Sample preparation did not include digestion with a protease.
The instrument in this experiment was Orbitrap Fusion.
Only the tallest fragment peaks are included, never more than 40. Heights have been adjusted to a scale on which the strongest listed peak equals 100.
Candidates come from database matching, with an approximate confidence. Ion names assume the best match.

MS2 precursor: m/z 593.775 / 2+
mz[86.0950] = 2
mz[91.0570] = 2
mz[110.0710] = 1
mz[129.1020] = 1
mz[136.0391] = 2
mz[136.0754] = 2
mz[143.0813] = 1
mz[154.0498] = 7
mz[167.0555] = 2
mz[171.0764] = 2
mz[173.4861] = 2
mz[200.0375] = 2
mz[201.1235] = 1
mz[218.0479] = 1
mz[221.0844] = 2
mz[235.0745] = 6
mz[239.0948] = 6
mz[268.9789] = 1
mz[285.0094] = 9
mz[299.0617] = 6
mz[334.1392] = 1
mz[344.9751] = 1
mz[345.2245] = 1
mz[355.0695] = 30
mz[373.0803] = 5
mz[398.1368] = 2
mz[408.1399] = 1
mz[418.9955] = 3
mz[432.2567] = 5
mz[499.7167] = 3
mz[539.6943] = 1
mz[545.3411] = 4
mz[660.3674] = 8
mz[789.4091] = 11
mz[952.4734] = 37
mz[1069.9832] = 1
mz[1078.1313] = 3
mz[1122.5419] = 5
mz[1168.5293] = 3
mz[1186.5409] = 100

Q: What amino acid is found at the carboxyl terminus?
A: Leucine or isoleucine, written L/I.

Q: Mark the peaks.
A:
345.2245,y3
432.2567,y4
545.3411,y5
660.3674,y6
789.4091,y7
952.4734,y8
235.0745,b2
398.1368,b3
499.7167,b8^2+
171.0764,b2-CH4SO
334.1392,b3-CH4SO
1186.5409,p
408.1399,int YED
86.0950,imm. L/I
136.0754,imm. Y

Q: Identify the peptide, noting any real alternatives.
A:
1) SM[+15.9949]YEDISRGL (99%)

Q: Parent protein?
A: B-cell antigen receptor complex-associated protein alpha chain (CD79A, P11912), residues 197 to 206.